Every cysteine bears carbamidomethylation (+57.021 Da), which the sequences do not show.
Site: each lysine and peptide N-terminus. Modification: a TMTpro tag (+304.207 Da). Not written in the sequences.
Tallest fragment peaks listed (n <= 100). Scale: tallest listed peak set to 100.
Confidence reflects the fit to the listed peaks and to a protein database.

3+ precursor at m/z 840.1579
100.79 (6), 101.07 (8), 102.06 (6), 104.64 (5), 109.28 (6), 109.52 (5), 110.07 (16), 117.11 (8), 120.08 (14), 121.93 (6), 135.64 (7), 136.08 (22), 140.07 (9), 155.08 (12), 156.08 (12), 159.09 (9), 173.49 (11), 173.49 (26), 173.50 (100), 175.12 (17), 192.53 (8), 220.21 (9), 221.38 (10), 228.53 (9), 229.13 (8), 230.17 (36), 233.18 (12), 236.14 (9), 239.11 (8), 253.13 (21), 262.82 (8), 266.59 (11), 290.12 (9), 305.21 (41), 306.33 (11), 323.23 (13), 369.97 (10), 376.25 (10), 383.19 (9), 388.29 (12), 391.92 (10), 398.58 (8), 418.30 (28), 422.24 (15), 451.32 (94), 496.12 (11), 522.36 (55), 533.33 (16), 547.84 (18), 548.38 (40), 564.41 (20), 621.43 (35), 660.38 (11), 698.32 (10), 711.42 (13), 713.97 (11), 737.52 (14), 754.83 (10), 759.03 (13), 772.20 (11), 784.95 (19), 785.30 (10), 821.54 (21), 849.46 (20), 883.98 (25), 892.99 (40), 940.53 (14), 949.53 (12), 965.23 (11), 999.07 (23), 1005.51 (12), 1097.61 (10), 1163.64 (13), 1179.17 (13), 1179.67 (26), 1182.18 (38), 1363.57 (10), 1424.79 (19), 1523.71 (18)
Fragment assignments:
| m/z | ion |
|---|---|
| 102.06 | E immonium |
| 120.08 | F immonium |
| 305.21 | intact tag |
| 418.30 | b1 |
| 451.32 | y1 |
| 522.36 | y2 |
| 533.33 | b2 |
| 547.84 | b4 2+ |
| 621.43 | y3 |
| 711.42 | b7 2+ |
| 784.95 | b8 2+ |
| 821.54 | y5 |
| 849.46 | b9 2+ |
| 883.98 | b10-H2O 2+ |
| 892.99 | b10 2+ |
| 940.53 | b11-H2O 2+ |
| 949.53 | b11 2+ |
| 999.07 | b12 2+ |
| 1424.79 | y10 |
Top hit: LDEKPETFESLVAK, firm, 99%
Mods: only the fixed ones; Formula: C96[13C]21H191N19[15N]6O34; Calculated mass: 2517.4512 Da; Error: +0.3 ppm; From protein: Solute carrier family 4 (anion exchanger), member 1, adaptor protein (Slc4a1ap, E9PX68); Organism: Mus musculus

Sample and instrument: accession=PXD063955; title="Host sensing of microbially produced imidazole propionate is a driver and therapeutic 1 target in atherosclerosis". Species sampled: Mus musculus. The peptides come from proteins digested with trypsin. MS2 spectra: HCD, acquired on Orbitrap Fusion.